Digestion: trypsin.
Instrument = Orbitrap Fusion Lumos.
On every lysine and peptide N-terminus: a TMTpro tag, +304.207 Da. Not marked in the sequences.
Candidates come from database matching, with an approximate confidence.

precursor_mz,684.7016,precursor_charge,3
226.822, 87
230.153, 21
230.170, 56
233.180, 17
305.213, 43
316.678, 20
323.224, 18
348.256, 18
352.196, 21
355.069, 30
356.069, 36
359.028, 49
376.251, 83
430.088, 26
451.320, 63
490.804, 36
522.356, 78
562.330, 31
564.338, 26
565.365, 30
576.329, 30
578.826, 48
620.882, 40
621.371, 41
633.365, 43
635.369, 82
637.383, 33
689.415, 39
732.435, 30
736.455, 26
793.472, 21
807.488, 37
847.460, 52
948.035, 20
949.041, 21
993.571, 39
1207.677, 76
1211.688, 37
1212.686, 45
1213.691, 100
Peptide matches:
1) HW[+3.9949]AANQGWDLNK [40%]
2) anything else [60%]
Precursor neutral mass: 2051.083 Da
Marked peaks:
451.320 → y_1
565.365 → y_2
793.472 → y_4
316.678 → b_2++
352.196 → b_3++
305.213 → tag ion